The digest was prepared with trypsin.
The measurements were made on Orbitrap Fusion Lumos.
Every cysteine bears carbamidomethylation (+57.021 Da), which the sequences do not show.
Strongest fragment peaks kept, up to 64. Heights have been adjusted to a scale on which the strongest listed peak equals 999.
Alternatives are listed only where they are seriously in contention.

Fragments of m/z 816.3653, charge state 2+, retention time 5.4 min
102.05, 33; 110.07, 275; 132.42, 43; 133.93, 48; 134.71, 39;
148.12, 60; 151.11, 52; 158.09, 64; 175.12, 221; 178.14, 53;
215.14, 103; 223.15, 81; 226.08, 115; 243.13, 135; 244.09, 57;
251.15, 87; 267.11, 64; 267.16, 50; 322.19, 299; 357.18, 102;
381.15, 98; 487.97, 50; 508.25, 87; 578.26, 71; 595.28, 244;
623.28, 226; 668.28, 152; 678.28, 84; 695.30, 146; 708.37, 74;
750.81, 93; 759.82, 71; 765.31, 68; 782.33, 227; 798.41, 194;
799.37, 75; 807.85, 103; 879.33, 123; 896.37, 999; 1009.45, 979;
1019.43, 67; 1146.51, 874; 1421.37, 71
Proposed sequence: LENEHLNNCGEFR
Assignment confidence: 99%
Chemical formula: C67H102N22O24S; Precursor mass error: +0.1 ppm; Matched intensity: 85%; Cleavages seen: 11 of 12; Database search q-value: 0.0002; Residues whose order the peaks leave open: G10-E11
Assignments: 102.05 (imm E); 110.07 (imm H); 158.09 (y1-NH3); 175.12 (y1); 215.14 (a2); 223.15 (internal-HL-CO); 226.08 (internal-EN-H2O); 243.13 (b2); 244.09 (internal-EN); 251.15 (internal-HL); 267.11 (internal-EH); 322.19 (y2); 357.18 (b3); 381.15 (internal-NEH); 508.25 (y4); 595.28 (a5); 623.28 (b5); 668.28 (y5); 695.30 (y11^2+); 750.81 (y12-H2O^2+); 759.82 (y12^2+); 782.33 (y6); 807.85 (prec-NH3^2+); 879.33 (y7-NH3); 896.37 (y7); 1009.45 (y8); 1146.51 (y9)